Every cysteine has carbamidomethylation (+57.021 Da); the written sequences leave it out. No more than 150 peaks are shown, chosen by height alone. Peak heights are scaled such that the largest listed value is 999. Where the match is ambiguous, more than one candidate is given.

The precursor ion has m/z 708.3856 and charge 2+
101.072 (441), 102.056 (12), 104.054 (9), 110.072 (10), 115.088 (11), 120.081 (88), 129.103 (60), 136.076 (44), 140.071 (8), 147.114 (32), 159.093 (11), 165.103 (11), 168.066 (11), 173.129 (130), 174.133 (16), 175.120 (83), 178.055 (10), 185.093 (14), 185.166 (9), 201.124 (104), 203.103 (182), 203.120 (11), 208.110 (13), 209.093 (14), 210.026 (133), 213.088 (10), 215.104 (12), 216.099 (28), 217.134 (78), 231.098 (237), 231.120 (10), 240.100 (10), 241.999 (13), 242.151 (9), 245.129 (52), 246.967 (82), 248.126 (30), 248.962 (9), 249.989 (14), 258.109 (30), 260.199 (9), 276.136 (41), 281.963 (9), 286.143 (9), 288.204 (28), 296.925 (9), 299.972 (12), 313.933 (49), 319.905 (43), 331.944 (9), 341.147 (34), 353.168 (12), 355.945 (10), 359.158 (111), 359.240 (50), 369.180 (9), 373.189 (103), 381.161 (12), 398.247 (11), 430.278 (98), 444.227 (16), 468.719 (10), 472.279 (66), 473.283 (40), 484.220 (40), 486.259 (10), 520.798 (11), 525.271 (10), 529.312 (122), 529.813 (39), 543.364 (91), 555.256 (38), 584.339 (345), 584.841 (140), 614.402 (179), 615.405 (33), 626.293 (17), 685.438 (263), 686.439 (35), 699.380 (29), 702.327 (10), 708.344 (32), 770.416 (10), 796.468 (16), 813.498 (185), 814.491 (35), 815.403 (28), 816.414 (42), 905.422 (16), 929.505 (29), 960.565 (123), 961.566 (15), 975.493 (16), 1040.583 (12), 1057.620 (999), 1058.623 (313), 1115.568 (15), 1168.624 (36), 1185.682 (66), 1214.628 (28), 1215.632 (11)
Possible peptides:
* TEQPFQAALAALR (confident, 99%)
Molecular formula: C63H102N18O19
Monoisotopic mass: 1414.7569 Da
Explained intensity: 67%
Cleavages seen: 11 of 12
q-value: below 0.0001
Measured neutral mass: 1414.757 Da
Peak assignments: 101.072 (imm(Q)); 102.056 (imm(E)); 120.081 (imm(F)); 175.120 (y1); 203.103 (a2); 213.088 (b2-H2O); 217.134 (int(PF-CO)); 231.098 (b2); 240.100 (int(EQ-H2O)); 245.129 (int(PF)); 258.109 (int(EQ)); 276.136 (int(FQ)); 288.204 (y2); 341.147 (b3-H2O); 359.158 (b3); 359.240 (y3); 373.189 (int(QPF)); 430.278 (y4); 444.227 (int(PFQA)); 520.798 (y10-NH3++); 529.312 (y10++); 529.813 (y10++ isotope); 543.364 (y5); 614.402 (y6); 615.405 (y6 isotope); 685.438 (y7); 686.439 (y7 isotope); 699.380 (prec-H2O++); 796.468 (y8-NH3); 813.498 (y8); 960.565 (y9); 961.566 (y9 isotope); 1040.583 (y10-NH3); 1057.620 (y10); 1058.623 (y10 isotope); 1185.682 (y11)

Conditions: Proteolysis: trypsin. Acquired on Q Exactive.